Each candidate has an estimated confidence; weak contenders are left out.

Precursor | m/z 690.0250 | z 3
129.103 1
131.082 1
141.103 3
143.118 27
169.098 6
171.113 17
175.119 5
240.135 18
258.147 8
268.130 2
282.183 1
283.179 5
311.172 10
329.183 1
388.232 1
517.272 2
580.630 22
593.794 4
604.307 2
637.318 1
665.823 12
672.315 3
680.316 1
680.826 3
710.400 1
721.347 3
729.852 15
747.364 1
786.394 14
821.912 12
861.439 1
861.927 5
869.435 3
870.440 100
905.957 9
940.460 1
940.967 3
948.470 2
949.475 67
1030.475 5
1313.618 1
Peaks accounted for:
175.12: y1+ +R
388.23: y3+ +NV
517.27: y4+ +E
747.36: y6+ +TE
1030.48: y9+ +PGE
593.79: y10++ +R
637.32: y11++ +S
665.82: y12++ +G
729.85: y13++ +Q
786.39: y14++ +L
821.91: y15++ +A
870.44: y16++ +P
905.96: y17++ +A
604.31: y17+++
949.48: y18++ +S
171.11: b2+ +AV
258.15: b3+ +S
329.18: b4+ +A
1313.62: y12-NH3+
861.44: y16-H2O++
861.93: y16-NH3++
940.46: y18-H2O++
940.97: y18-NH3++
240.14: b3-H2O+
311.17: b4-H2O+
143.12: a2+
141.10: internal-AP-CO
169.10: internal-AP
282.18: internal-PAL
Leading candidate: AVSAPALQGSRPGETEENVR
Match confidence: very high, 99%
Competing matches: nothing close
Modifications: none; Calculated monoisotopic mass: 2067.0345 Da; Protein match: ATPase family gene 2 protein homolog B (AFG2B, Q9BVQ7); Location: 264-283; Precursor neutral mass: 2067.053 Da

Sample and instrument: The sample was taken from Homo sapiens. Fragmentation = HCD.